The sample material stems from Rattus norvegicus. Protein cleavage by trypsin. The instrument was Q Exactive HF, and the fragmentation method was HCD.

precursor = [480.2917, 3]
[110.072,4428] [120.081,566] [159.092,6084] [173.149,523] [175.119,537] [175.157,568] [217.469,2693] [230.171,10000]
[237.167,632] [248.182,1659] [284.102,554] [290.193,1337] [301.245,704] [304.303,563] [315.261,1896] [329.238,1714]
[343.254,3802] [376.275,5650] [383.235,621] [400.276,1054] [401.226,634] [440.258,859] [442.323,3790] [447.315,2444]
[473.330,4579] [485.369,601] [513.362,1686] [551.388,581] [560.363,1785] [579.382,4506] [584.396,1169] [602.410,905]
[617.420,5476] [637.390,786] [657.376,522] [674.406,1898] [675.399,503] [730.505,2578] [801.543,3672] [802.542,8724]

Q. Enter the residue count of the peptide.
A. It has 8 residues.

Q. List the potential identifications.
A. (+229.16)-VIHWNSPK(+229.16) (0.99)

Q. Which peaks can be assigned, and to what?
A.
110.072: imm H
159.092: imm W
230.171: tag ion
237.167: y2^2+
290.193: b3^2+
301.245: a1
329.238: b1
376.275: y1
383.235: b4^2+
440.258: b5^2+
442.323: b2
473.330: y2
551.388: a3
560.363: y3
579.382: b3
657.376: y4-NH3
674.406: y4